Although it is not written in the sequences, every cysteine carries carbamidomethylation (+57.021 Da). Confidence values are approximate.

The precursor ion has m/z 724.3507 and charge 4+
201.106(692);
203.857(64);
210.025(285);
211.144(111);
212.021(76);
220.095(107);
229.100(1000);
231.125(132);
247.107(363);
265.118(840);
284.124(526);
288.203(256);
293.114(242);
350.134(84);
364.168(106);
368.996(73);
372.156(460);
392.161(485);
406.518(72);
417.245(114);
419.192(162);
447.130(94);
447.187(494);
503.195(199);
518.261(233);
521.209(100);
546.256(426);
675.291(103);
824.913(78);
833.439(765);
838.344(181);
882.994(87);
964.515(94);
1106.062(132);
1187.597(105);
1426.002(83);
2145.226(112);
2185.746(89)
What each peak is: 288.20: y2; 417.25: y3; 833.44: y15²⁺; 964.52: y17²⁺; 1106.06: y20²⁺; 1187.60: y21²⁺; 293.11: b2; 521.21: b4; 838.34: b7; 372.16: b3-H2O; 503.20: b4-H2O; 265.12: a2; 284.12: int(PGE); 350.13: int(GEY); 447.19: int(YPGE); 546.26: int(PGEYV)
Peptide call: EYPMYPGEYVPAGHNTLSSLRDELR 90%
Calculated monoisotopic mass: 2893.3705 Da
Error: +1.1 ppm
Matched intensity: 52%
Backbone bonds with an ion: 8 of 24
Protein: Ribosomal protein S9 (LtaPh_2314400, A0A640KID9)
Protein's organism: Leishmania tarentolae
Measured neutral mass: 2893.374 Da

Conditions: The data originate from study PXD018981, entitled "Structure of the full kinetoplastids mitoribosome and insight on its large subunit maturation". The study covers Leishmania tarentolae and Trypanosoma cruzi cruzi. The peptides come from proteins digested with trypsin. Instrument for these spectra: Q Exactive.